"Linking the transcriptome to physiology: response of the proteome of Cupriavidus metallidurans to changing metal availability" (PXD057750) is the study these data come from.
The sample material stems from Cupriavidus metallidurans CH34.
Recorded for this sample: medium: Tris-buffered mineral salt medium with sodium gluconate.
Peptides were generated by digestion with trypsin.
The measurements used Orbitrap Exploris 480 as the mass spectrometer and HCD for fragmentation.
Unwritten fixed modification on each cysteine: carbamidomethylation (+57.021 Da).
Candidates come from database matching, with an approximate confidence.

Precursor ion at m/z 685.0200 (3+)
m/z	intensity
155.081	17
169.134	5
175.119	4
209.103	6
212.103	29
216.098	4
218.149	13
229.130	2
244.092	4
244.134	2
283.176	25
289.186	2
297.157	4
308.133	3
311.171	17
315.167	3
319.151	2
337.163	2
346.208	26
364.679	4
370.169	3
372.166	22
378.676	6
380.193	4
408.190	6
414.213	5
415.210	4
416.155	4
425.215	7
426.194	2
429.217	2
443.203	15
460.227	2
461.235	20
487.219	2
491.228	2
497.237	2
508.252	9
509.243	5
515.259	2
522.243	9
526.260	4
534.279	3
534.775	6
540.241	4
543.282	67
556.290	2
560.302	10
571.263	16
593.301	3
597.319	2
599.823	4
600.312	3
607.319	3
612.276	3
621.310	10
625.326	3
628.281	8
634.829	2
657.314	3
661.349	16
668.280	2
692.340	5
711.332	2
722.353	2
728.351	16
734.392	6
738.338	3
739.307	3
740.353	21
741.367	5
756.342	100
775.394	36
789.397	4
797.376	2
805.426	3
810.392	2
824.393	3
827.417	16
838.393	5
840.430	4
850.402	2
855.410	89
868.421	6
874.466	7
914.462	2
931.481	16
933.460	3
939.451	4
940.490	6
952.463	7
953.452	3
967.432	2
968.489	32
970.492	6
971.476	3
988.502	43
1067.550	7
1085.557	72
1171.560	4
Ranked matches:
1) YAHAQGGAVLPGGVNTVDGAAK	very high, 99%
Mods: none; Error: -0.3 ppm; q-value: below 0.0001; Organism: Cupriavidus metallidurans; Precursor neutral mass: 2052.038 Da; Residues the ladder does not order: Y1-H3, G7-A8, A21-K22
Identified fragments: internal PG = 155.081, internal AH = 209.103, internal PGG = 212.103, internal NT = 216.098, y2 = 218.149, internal DGA = 244.092, y3 = 289.186, internal VNT-H2O = 297.157, internal PGGV = 311.171, internal VNT = 315.167, internal HAQ = 337.163, y4 = 346.208, b3 = 372.166, b8²⁺ = 378.676, a4 = 415.210, internal PGGVN = 425.215, y9-NH3²⁺ = 429.217, b4 = 443.203, y5 = 461.235, internal PGGVNT = 526.260, y12-H2O²⁺ = 534.279, y12-NH3²⁺ = 534.775, y12²⁺ = 543.282, y6 = 560.302, b5 = 571.263, y13²⁺ = 599.823, b6 = 628.281, y7 = 661.349, b7-NH3 = 668.280, a8 = 728.351, b8-H2O = 738.338, b8-NH3 = 739.307, b8 = 756.342, y8 = 775.394, a9 = 827.417, b9 = 855.410, y9 = 874.466, y10-NH3 = 914.462, y10 = 931.481, b10 = 968.489, y11-H2O = 970.492, y11-NH3 = 971.476, y11 = 988.502, y12-H2O = 1067.550, y12 = 1085.557